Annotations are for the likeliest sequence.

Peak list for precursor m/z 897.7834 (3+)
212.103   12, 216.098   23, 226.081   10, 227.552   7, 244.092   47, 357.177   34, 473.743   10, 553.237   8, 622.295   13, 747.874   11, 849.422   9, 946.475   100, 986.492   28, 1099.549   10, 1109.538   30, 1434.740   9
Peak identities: 622.295 [y5]; 849.422 [y7]; 946.475 [y8]; 473.743 [y8^2+]; 1109.538 [y9]; 244.092 [b2]; 357.177 [b3]; 226.081 [b2-H2O]; 216.098 [a2]; 212.103 [internal PN]
Proposed sequence: NELPLIYHVDVASMYPNIMTTNR
Conf.: 90%
Molecular formula: C119H187N31O36S2 | Calculated monoisotopic mass: 2690.3196 Da | Mass error: +3.2 ppm | Matched intensity: 80% | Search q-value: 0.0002 | Protein: DNA polymerase epsilon catalytic subunit A (POL2, P21951) | Position in protein: 631-653 | Stretches of unproven order: N1-E2, P4-M14, N17-I18, M19-R23

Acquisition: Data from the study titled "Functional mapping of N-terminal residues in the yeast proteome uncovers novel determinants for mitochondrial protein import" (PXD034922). The sample was sourced from Saccharomyces cerevisiae. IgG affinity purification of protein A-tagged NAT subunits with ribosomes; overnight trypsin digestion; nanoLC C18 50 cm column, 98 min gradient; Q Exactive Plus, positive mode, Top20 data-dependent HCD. Recorded for this sample: strain: BY4741; material: cells; genotype: ARD1-protein A tagged; treatment: bait Ard1p (NatA); extract: IgG affinity purification of translating ribosomes (sel-TRAP). The digestion used trypsin. The method of fragmentation was HCD.